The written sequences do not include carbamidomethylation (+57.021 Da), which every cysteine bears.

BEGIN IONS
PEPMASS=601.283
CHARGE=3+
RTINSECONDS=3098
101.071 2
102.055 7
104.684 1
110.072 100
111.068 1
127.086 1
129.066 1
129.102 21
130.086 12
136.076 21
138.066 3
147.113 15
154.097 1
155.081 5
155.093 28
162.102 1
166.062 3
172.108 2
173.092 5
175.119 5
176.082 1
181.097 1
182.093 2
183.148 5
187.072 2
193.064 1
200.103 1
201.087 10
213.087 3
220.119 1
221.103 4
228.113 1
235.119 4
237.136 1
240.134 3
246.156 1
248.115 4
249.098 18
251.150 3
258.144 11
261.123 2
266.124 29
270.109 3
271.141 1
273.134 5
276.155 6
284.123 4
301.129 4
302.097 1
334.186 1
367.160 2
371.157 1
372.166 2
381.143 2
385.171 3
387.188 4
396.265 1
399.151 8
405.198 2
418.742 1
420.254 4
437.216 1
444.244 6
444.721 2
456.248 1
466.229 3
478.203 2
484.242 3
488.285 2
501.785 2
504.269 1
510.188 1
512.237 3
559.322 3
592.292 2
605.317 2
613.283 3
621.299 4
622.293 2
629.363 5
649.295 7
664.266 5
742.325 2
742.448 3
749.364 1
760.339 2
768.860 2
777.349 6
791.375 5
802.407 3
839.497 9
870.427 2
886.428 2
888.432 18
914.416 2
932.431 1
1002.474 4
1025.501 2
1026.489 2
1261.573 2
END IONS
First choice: HQPDGEIHPGETVEEK
P(correct): 99%
Modifications: none | Backbone bonds with an ion: 12 of 15 | Source protein: PF05673 family protein (L490_4250, A0ABR4RJ77) | Taxon: Bordetella bronchiseptica | Precursor neutral mass: 1800.827 Da | Order not fixed by the main ion series: H1-Q2, G5-E6, G10-E11
Matched peaks: 101.071 Imm-Q; 102.055 Imm-E; 110.072 Imm-H; 127.086 internal-PG-CO; 129.102 y1-H2O; 130.086 y1-NH3; 147.113 y1; 155.081 internal-PG; 182.093 b3^2; 187.072 internal-GE; 213.087 internal-PD; 235.119 internal-HP; 248.115 b2-H2O; 249.098 b2-NH3; 251.150 internal-IH; 258.144 y2-H2O; 266.124 b2; 270.109 internal-PDG; 276.155 y2; 284.123 internal-PGE; 302.097 internal-DGE; 385.171 internal-PGET; 387.188 y3-H2O; 399.151 internal-PDGE; 405.198 y3; 437.216 internal-GEIH; 444.721 y8^2; 478.203 b4; 484.242 internal-PGETV; 504.269 y4; 512.237 internal-PDGEI; 605.317 y5; 613.283 internal-PGETVE; 649.295 internal-PDGEIH; 664.266 b6; 760.339 b7-NH3; 768.860 y14^2; 777.349 b7; 791.375 y7; 870.427 y8-H2O; 888.432 y8; 914.416 b8; 1025.501 y9

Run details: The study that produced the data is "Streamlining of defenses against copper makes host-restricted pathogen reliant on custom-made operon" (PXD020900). Species: Bordetella bronchiseptica. French press lysis; ultracentrifugation into soluble and insoluble fractions; short SDS-PAGE stacking, one gel slice per sample, in-gel trypsin digestion; nanoLC C18 500 mm, 170 min gradient; Q Exactive HCD top-15 DDA. Sample details: material: cells; medium: Stainer-Scholte medium. The sample was digested using trypsin. The data come from Q Exactive.